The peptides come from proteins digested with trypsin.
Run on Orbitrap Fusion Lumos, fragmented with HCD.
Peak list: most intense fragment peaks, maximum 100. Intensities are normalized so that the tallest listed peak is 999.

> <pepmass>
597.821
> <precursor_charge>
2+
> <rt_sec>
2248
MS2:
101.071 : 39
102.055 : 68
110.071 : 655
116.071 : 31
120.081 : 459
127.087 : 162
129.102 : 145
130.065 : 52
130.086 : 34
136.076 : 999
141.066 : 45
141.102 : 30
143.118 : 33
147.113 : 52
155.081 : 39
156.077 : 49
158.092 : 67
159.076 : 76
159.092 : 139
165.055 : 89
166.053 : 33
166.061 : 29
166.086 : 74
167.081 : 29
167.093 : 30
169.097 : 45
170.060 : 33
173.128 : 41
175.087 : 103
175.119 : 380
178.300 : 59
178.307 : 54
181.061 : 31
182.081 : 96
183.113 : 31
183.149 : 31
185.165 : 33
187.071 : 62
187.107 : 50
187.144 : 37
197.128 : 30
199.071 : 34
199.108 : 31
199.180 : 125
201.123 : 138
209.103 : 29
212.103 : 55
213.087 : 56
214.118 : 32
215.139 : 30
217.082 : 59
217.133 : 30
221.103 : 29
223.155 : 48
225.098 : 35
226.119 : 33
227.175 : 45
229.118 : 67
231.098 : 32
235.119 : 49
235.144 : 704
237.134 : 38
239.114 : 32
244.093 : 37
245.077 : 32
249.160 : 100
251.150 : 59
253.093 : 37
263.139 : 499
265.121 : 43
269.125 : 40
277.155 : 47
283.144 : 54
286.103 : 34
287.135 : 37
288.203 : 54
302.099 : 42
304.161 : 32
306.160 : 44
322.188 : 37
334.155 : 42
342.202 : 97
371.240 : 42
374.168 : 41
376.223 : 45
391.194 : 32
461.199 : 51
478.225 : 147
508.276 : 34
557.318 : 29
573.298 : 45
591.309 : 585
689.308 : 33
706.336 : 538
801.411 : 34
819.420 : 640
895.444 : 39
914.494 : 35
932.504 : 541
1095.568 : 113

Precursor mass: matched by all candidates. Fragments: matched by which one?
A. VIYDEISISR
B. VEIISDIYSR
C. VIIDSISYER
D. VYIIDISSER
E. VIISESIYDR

D

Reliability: 99%
Peak labels: {"102.055": "imm(E)", "136.076": "imm(Y)", "158.092": "y1-NH3", "173.128": "internal-IS-CO", "175.119": "y1", "183.113": "internal-IS-H2O", "199.071": "internal-SE-H2O", "199.180": "internal-II-CO", "201.123": "internal-IS", "217.082": "internal-SE", "227.175": "internal-II", "229.118": "internal-ID", "235.144": "a2", "249.160": "internal-YI-CO", "263.139": "b2", "277.155": "internal-YI", "287.135": "y2-NH3", "304.161": "y2", "342.202": "internal-IID", "374.168": "y3-NH3", "376.223": "b3", "391.194": "y3", "461.199": "y4-NH3", "478.225": "y4", "573.298": "y5-H2O", "591.309": "y5", "689.308": "y6-NH3", "706.336": "y6", "801.411": "y7-H2O", "819.420": "y7", "914.494": "y8-H2O", "932.504": "y8", "1095.568": "y9"}